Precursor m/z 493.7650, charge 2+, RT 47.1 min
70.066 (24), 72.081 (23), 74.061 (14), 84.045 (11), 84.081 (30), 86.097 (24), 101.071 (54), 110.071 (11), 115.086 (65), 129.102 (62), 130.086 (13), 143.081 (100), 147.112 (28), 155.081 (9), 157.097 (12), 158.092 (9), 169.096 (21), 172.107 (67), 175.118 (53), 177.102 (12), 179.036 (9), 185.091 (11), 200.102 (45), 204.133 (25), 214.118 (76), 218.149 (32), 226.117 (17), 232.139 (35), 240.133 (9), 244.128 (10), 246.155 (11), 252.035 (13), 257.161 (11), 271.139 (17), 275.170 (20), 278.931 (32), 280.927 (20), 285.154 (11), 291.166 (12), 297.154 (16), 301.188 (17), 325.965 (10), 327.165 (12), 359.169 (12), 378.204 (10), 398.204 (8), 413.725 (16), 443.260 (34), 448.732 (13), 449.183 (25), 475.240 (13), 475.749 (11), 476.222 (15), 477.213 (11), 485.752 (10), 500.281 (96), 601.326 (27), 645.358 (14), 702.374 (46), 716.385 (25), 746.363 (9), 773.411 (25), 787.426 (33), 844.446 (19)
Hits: unknown
Precursor neutral mass: 985.515 Da

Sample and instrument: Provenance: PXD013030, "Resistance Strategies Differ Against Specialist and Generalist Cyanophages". Sample details: organism: Synechococcus; treatment: cyanophage infection. The sample was digested using trypsin. Mass spectrometer Q Exactive, fragmentation HCD.